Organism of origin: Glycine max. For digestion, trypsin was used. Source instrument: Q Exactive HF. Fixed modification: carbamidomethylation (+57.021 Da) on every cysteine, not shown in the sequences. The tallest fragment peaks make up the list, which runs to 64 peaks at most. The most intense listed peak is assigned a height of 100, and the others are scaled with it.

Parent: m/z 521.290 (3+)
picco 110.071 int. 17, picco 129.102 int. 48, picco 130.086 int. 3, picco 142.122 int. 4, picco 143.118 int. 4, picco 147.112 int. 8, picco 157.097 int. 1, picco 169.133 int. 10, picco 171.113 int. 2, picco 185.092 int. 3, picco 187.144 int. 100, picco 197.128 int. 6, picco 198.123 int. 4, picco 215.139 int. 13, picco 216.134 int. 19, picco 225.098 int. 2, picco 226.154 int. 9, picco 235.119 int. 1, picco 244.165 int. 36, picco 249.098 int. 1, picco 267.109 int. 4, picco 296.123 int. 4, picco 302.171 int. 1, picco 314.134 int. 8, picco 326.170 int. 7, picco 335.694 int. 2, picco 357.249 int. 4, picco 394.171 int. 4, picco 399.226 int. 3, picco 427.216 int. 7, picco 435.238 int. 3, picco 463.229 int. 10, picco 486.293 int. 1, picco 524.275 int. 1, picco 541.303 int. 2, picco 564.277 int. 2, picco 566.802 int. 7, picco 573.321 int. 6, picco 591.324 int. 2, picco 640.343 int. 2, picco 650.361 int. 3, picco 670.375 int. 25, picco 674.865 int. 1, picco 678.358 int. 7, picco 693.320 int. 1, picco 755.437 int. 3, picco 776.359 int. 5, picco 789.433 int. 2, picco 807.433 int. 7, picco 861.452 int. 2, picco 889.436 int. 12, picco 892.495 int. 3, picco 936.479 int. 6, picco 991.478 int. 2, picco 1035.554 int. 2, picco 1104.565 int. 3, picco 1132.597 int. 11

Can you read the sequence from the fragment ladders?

A neutral mass of 1560.848 Da follows from the precursor at m/z 521.290 with charge 3+.

y-ion series, C-terminus onward, starting at 19.018 (water plus a proton):
y1 147.112: +128.094 = K
y2 244.165: +97.053 = P
y3 357.249: +113.084 = L/I
y4 486.293: +129.044 = E
y5 573.321: +87.028 = S
y6 670.375: +97.054 = P
y7 807.433: +137.058 = H
y8 936.479: +129.046 = E
y9 1035.554: +99.075 = V
y10 1132.597: +97.043 = P
Remaining mass between the last y ion and MH+: 429.26 = an unresolved gap

b series | from N-terminus | start H+ (1.007):
b2 215.139: +214.132 = possibly L/I + T
b3 302.171: +87.032 = S
b? 892.495: +590.324 = an unresolved gap

Across the two ladders, b 302.171 to the complement of y 1132.597: 128.09 = K

Sequence with mass gaps: <gap 214.132>SKPVEHPSELPK. Any L could be I.

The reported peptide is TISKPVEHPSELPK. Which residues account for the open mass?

TI weighs 214.132, for the gap of 214.132.
The whole peptide comes to 1560.851 Da, against 1560.848 measured.

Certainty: confident
Peak annotations: 147.112 [y1], 244.165 [y2], 357.249 [y3], 486.293 [y4], 573.321 [y5], 670.375 [y6], 335.694 [y6++], 807.433 [y7], 936.479 [y8], 1035.554 [y9], 1132.597 [y10], 566.802 [y10++], 215.139 [b2], 302.171 [b3], 892.495 [b8], 129.102 [y1-H2O], 130.086 [y1-NH3], 226.154 [y2-H2O], 197.128 [b2-H2O], 187.144 [a2], 157.097 [internal-PS-CO], 185.092 [internal-PS], 198.123 [internal-SK-H2O], 216.134 [internal-SK], 235.119 [internal-HP], 249.098 [internal-EH-H2O], 267.109 [internal-EH], 296.123 [internal-PSE-H2O], 314.134 [internal-PSE], 326.170 [internal-PVE], 427.216 [internal-PSEL], 463.229 [internal-PVEH], 110.071 [imm H]